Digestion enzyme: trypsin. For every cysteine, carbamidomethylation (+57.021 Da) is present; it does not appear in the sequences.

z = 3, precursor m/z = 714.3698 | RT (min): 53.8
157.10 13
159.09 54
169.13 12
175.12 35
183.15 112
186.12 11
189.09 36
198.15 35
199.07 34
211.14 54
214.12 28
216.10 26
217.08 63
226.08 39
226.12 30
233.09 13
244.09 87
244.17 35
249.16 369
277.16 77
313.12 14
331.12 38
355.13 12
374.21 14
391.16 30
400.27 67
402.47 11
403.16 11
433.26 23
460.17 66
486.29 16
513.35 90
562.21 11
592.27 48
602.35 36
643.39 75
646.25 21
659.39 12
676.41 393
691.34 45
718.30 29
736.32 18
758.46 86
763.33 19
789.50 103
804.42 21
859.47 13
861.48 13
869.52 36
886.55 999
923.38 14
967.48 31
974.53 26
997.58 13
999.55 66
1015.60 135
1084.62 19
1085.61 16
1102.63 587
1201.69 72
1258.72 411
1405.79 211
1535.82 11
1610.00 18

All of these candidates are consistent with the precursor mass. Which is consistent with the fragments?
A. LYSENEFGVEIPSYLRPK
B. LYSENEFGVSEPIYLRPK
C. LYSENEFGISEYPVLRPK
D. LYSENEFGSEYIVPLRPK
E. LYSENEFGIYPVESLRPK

Chosen: B (LYSENEFGVSEPIYLRPK).

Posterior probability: 99%
Labelled peaks: 886.55 (y7); 1102.63 (y9); 1258.72 (y11); 676.41 (y5); 249.16 (a2); 1405.79 (y12); 1015.60 (y8); 183.15 (int. PI-CO); 789.50 (y6); 513.35 (y4); 244.09 (int. EN); 277.16 (b2); 643.39 (int. PIYLR); 1201.69 (y10); 400.27 (y3); 460.17 (int. SENE); 217.08 (int. SE); 211.14 (int. PI); 226.08 (int. EN-H2O); 331.12 (int. SEN); 189.09 (int. SE-CO); 869.52 (y7-NH3); 244.17 (y2); 199.07 (int. SE-H2O); 391.16 (int. NEF); 718.30 (b6-H2O); 216.10 (int. EN-CO); 433.26 (int. YLR); 1084.62 (y9-H2O); 736.32 (b6); 1085.61 (y9-NH3); 374.21 (int. PIY); 313.12 (int. SEN-H2O); 923.38 (b8-NH3); 157.10 (int. GV); 997.58 (y8-H2O); 659.39 (y5-NH3)